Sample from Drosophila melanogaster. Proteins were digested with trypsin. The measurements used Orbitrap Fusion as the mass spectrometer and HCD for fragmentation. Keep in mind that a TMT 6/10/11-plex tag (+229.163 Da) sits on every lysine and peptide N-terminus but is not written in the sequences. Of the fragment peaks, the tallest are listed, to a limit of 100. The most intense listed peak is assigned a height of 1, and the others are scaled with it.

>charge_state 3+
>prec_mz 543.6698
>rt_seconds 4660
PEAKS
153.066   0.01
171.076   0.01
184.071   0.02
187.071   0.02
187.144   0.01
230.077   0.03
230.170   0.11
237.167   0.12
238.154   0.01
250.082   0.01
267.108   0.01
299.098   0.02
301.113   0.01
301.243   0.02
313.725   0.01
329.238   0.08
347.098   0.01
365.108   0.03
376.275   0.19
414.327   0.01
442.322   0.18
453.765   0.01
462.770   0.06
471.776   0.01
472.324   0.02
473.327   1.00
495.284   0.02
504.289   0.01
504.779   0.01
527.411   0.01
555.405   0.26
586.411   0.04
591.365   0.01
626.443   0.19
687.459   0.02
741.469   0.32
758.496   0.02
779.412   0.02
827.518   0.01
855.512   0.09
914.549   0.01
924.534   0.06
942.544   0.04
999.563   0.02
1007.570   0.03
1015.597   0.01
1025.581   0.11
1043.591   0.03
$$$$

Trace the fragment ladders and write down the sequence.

Precursor m/z 543.6698, charge 3+, neutral mass 1627.988 Da.

y ladder, starting at 19.018 for water plus a proton, read from the C-terminus:
y1 376.275: +357.257 = K(+229.16)
y2 473.327: +97.052 = P
y3 586.411: +113.084 = L/I
y4 687.459: +101.048 = T
Last y -> MH+ (whole peptide): 941.54 = a gap (residues unknown)

For the b series, read from the N-terminus and start from a proton (1.007):
b1 329.238: +328.231 = V with the terminal +229.16
b2 442.322: +113.084 = L/I
b3 555.405: +113.083 = L/I
b4 626.443: +71.038 = A
b5 741.469: +115.026 = D
b6 855.512: +114.043 = N
b7 942.544: +87.032 = S
b8 1043.591: +101.047 = T
Last b -> MH+ - H2O (whole peptide): 567.39 = a gap (residues unknown)

The spectrum matches VILADNSTIPK, whose calculated mass is 1627.991 Da. The steps do not tell L from I, so the letters chosen there are not shown by the ladders.

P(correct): 0.99
Explained peaks: 473.327: y2, 741.469: b5, 555.405: b3, 376.275: y1, 626.443: b4, 442.322: b2, 237.167: y2²⁺, 1025.581: b8-H2O, 230.170: intact tag, 855.512: b6, 329.238: b1, 924.534: b7-H2O, 586.411: y3, 942.544: b7, 1043.591: b8, 230.077: int DN, 301.243: a1, 687.459: y4, 187.071: int AD, 414.327: a2, 827.518: a6, 527.411: a3, 1015.597: a8, 914.549: a7, 301.113: int ADN